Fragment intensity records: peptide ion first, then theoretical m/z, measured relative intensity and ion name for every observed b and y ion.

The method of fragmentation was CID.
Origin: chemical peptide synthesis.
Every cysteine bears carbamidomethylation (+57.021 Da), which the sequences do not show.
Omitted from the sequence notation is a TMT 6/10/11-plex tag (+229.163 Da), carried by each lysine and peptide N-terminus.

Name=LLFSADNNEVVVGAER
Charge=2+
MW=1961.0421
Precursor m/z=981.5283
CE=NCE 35
MZ | Rel. Int. | Ion
--- | --- | ---
304.162 | 10 | y2
343.254 | 320 | b1
375.199 | 20 | y3
432.220 | 170 | y4
456.338 | 420 | b2
531.289 | 170 | y5
603.407 | 400 | b3
630.357 | 200 | y6
690.439 | 240 | b4
729.425 | 250 | y7
761.476 | 160 | b5
858.468 | 100 | y8
876.503 | 939 | b6
972.511 | 260 | y9
990.546 | 70 | b7
1086.554 | 999 | y10
1104.589 | 80 | b8
1201.581 | 240 | y11
1233.631 | 270 | b9
1272.618 | 270 | y12
1332.700 | 270 | b10
1359.650 | 579 | y13
1431.768 | 280 | b11
1506.718 | 529 | y14
1530.837 | 230 | b12
1587.858 | 40 | b13
1619.802 | 440 | y15
1658.895 | 40 | b14
1787.938 | 150 | b15

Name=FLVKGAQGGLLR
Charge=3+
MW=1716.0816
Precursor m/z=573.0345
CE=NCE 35
MZ | Rel. Int. | Ion
--- | --- | ---
175.119 | 90 | y1
229.658 | 10 | y4++
288.203 | 10 | y2
322.198 | 20 | y6++
377.239 | 190 | b1
386.227 | 30 | y8++
401.287 | 20 | y3
458.309 | 60 | y4
473.828 | 290 | b4++
490.323 | 180 | b2
502.339 | 120 | b5++
515.330 | 140 | y5
537.857 | 230 | b6++
564.856 | 280 | y9++
589.391 | 110 | b3
601.887 | 220 | b7++
614.390 | 410 | y10++
630.397 | 150 | b8++
643.389 | 100 | y6
658.908 | 789 | b9++
670.932 | 340 | y11++
714.426 | 120 | y7
715.450 | 999 | b10++
771.992 | 629 | b11++

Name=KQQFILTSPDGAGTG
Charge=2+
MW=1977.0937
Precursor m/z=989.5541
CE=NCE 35
MZ | Rel. Int. | Ion
--- | --- | ---
574.247 | 300 | y7
587.428 | 90 | b1
659.418 | 370 | b7++
661.279 | 200 | y8
702.934 | 350 | b8++
715.487 | 60 | b2
762.326 | 50 | y9
808.974 | 999 | b10++
837.485 | 240 | b11++
843.545 | 130 | b3
873.004 | 729 | b12++
875.411 | 80 | y10
901.514 | 190 | b13++
952.038 | 290 | b14++
990.614 | 70 | b4
1103.698 | 480 | b5
1216.782 | 440 | b6
1317.829 | 400 | b7
1404.861 | 330 | b8
1616.941 | 20 | b10

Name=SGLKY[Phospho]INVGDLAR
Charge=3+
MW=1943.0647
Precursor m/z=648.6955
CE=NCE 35
MZ | Rel. Int. | Ion
--- | --- | ---
246.156 | 10 | y2
317.202 | 40 | b1
359.240 | 350 | y3
374.224 | 30 | b2
422.786 | 60 | b4++
474.267 | 20 | y4
487.308 | 30 | b3
531.289 | 180 | y5
544.301 | 60 | b5++
600.843 | 150 | b6++
630.357 | 100 | y6
657.865 | 160 | b7++
707.399 | 80 | b8++
729.389 | 60 | y10++
735.910 | 50 | b9++
744.400 | 180 | y7
785.931 | 100 | y11++
793.423 | 999 | b10++
814.442 | 100 | y12++
844.566 | 70 | b4
849.965 | 140 | b11++
857.484 | 100 | y8
885.484 | 280 | b12++
1100.514 | 20 | y9